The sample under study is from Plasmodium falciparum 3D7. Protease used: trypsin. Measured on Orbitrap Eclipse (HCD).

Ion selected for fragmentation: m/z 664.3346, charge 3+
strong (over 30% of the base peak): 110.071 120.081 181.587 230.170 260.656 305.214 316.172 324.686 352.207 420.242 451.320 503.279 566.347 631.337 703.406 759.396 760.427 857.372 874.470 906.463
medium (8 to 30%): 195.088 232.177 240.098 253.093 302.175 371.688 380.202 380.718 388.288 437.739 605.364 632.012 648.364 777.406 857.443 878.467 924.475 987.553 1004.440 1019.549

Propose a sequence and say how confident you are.
#1 (tmtpro)-DT(ph)QQFINGHDK(tmtpro)	almost certain, 99%

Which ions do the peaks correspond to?
H immonium	110.071
F immonium	120.081
int(GH)	195.088
int(HD)	253.093
whole tag	305.214
y3 2+	352.207
y4 2+	380.718
b1	420.242
y5 2+	437.739
y1	451.320
b2-H3PO4	503.279
y2	566.347
b3-H3PO4	631.337
y3	703.406
b4-H3PO4	759.396
y4	760.427
b4	857.372
y5-NH3	857.443
y5	874.470
b5-H3PO4	906.463
y6	987.553
b5	1004.440
b6-H3PO4	1019.549

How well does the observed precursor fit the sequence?
By calculation the m/z is 664.3342, which means an error of +0.7 ppm.

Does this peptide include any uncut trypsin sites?
Missed sites: 0.

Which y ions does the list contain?
y1, y2, y3, y4, y5 and y6.

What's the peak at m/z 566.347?
That's y2 at m/z 566.347, in other words the last 2 residues (DK), charge 1+.